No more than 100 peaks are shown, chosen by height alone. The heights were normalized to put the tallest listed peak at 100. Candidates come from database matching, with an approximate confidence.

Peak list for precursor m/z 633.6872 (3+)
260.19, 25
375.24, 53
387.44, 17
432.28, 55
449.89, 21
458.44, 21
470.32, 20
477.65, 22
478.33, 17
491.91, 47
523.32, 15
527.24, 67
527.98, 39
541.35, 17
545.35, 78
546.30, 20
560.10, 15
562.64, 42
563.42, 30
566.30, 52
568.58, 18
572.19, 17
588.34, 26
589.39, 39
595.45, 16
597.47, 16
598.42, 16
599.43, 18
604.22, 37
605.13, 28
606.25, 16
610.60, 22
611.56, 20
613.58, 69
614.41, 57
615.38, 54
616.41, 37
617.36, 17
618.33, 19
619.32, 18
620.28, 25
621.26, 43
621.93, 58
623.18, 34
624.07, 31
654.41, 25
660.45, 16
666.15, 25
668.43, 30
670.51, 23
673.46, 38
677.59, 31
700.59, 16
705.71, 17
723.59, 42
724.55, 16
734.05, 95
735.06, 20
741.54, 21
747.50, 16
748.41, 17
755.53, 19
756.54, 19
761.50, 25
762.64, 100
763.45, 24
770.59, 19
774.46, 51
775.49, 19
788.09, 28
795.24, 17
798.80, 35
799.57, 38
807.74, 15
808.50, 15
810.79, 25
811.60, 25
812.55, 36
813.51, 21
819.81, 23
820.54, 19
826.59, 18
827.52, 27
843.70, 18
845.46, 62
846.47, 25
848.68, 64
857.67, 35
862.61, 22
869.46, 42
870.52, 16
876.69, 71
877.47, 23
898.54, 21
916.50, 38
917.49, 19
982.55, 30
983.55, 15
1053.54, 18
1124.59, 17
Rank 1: LAVGEALTNIAATQIGDIK via the M+1 peak [highly likely]
Modified residues: none
Elemental formula: C83H144N22O28
Bond coverage: 15 of 18
Observed mass: 1898.040 Da (M+1 peak)
Residues the ladder does not order: L1-A2, V3-E5
Annotated peaks: y2 (260.19) | y3 (375.24) | y4 (432.28) | y5 (545.35) | y6 (673.46) | y7 (774.46) | y8 (845.46) | y9 (916.50) | y17++ (857.67) | b5 (470.32) | b6 (541.35) | b7 (654.41) | b8 (755.53) | b9 (869.46) | b10 (982.55) | b10++ (491.91) | b11 (1053.54) | b11++ (527.24) | b12 (1124.59) | b13++ (613.58) | b14++ (677.59) | b15++ (734.05) | b16++ (762.64) | b18++ (876.69) | y8-H2O (827.52) | b6-H2O (523.32) | y5 iso1 (546.30) | y7 iso1 (775.49) | y8 iso1 (846.47) | b9 iso1 (870.52) | y9 iso1 (917.49) | b10 iso1 (983.55)

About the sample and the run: The study profiles the proteome of Salmonella enterica serovar Typhimurium cells infected with the giant phage SPN3US. It compares them with an uninfected culture at 20 minutes post infection. Each sample's gel lane was cut into six slices that were analysed separately. The protease here was trypsin. The instrument used was LTQ Orbitrap Velos. Fragments were measured at unit resolution, so match them within 0.5 m/z.